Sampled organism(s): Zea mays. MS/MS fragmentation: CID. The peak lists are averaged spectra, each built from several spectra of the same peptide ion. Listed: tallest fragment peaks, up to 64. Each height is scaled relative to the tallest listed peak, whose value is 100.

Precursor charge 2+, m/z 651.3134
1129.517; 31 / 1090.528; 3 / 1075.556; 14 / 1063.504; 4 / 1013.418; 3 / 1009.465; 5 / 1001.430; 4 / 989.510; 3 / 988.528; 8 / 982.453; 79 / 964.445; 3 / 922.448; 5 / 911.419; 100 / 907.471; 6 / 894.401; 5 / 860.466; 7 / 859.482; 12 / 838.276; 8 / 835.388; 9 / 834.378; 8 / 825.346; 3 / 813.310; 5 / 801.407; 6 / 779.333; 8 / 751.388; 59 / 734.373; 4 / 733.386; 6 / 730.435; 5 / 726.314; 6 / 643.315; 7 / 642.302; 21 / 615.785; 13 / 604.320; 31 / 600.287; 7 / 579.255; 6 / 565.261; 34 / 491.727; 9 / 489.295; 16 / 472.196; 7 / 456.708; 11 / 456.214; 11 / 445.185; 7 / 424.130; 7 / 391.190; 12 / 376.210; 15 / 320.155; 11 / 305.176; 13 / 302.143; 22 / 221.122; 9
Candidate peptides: {"ATFAC[Carbamidomethyl]FDLATGK": 0.99}
PTMs: carbamidomethylation on C5
Theoretical neutral mass: 1300.6122 Da
Share of listed intensity explained: 72%
Ions assigned: 302.143 b3-H2O, 305.176 y3, 320.155 b3, 376.210 y4, 391.190 b4, 456.214 y8(2+), 456.708 y8(2+) 13C, 489.295 y5, 491.727 y9(2+), 565.261 y10(2+), 604.320 y6, 615.785 y11(2+), 642.302 precursor-H2O(2+), 751.388 y7, 813.310 b7, 911.419 y8, 964.445 y9-H2O, 982.453 y9, 1129.517 y10